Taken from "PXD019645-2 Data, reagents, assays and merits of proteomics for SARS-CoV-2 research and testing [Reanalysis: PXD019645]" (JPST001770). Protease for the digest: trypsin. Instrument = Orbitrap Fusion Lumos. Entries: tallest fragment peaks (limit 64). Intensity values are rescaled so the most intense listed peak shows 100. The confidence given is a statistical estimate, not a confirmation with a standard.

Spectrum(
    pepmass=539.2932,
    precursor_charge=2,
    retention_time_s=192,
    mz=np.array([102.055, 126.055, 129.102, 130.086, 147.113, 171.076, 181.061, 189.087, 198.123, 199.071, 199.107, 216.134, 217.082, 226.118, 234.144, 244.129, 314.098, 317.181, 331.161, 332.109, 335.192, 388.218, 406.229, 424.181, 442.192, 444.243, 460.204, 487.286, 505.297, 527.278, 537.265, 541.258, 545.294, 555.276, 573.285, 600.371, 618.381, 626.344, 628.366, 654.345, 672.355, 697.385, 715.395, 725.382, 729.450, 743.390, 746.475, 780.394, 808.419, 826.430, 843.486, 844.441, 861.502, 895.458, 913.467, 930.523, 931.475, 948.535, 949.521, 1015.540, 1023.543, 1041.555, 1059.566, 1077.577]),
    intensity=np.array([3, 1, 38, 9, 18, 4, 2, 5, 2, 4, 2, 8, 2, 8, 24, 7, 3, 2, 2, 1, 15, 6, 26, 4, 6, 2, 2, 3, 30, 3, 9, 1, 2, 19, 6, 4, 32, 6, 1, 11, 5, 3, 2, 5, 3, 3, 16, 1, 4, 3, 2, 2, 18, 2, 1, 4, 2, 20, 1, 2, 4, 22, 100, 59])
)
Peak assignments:
147.11  y1
234.14  y2
335.19  y3
406.23  y4
505.30  y5
618.38  y6
746.48  y7
861.50  y8
948.54  y9
217.08  b2
332.11  b3
460.20  b4
573.29  b5
672.36  b6
743.39  b7
844.44  b8
931.48  b9
129.10  y1-H2O
130.09  y1-NH3
216.13  y2-H2O
317.18  y3-H2O
388.22  y4-H2O
487.29  y5-H2O
600.37  y6-H2O
729.45  y7-NH3
843.49  y8-H2O
930.52  y9-H2O
199.07  b2-H2O
314.10  b3-H2O
442.19  b4-H2O
555.28  b5-H2O
654.35  b6-H2O
725.38  b7-H2O
826.43  b8-H2O
913.47  b9-H2O
102.06  a1
189.09  a2
545.29  a5
715.40  a7
1077.58  p
244.13  internal DK
331.16  internal SDK
444.24  internal SDKL
Rank 1: ESDKLVATSK, probability 99%
Formula: C45H80N12O18
Matched intensity: 70%
Neutral mass: 1076.572 Da
Residues whose order the peaks leave open: none